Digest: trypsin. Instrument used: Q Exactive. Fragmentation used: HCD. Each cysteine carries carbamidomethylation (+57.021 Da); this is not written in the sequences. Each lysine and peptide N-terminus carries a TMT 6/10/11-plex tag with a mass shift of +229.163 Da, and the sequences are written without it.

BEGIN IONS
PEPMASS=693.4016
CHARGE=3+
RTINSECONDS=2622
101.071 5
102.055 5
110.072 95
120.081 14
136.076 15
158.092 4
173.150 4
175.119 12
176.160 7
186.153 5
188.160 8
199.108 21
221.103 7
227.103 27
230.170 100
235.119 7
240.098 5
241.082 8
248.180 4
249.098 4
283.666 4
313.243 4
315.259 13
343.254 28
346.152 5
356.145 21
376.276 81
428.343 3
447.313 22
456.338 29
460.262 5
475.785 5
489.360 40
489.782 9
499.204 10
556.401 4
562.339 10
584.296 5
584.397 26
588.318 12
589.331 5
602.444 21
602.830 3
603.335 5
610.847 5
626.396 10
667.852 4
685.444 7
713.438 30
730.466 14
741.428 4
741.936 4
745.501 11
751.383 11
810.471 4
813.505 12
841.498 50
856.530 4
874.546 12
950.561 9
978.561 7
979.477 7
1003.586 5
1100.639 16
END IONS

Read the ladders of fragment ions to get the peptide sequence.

Converting the precursor at m/z 693.4016 (3+) to neutral mass gives 2077.183 Da.

Stepping through the y ions from the C-terminus, beginning from water plus a proton (19.018):
y1 376.276: +357.258 = K(+229.16)
y2 489.360: +113.084 = L/I
y3 602.444: +113.084 = L/I
y4 745.501: +143.057 = E(+14.02)
y5 874.546: +129.045 = E
y6 1003.586: +129.040 = E
y7 1100.639: +97.053 = P
The whole peptide (MH+) lies 977.55 above the last y ion, matching residues not identified by this step

The b-ion series, read from the N-terminus, with a start of 1.007 (one proton):
b1 343.254: +342.247 = L/I with the terminal +229.16
b2 456.338: +113.084 = L/I
b3 584.397: +128.059 = Q
b4 713.438: +129.041 = E
b5 841.498: +128.060 = Q
b6 978.561: +137.063 = H

Matched peptide: LIQEQHPEEE[+14.0157]LIK. Calculated mass: 2077.183 Da. The mass differences alone cannot distinguish L from I.

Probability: 85%
Matched peaks:
101.071,Q immonium
102.055,E immonium
110.072,H immonium
199.108,int PE-CO
227.103,int PE
230.170,cleaved tag
235.119,int HP
315.259,a1
343.254,b1
356.145,int PEE
376.276,y1
428.343,a2
456.338,b2
489.360,y2
489.782,b6(2+)
499.204,int PEEE[+14.0157]
556.401,a3
584.397,b3
602.444,y3
602.830,b8(2+)
603.335,b8(2+) M+1
685.444,a4
713.438,b4
745.501,y4
813.505,a5
841.498,b5
856.530,y5-H2O
874.546,y5
950.561,a6
978.561,b6
1003.586,y6
1100.639,y7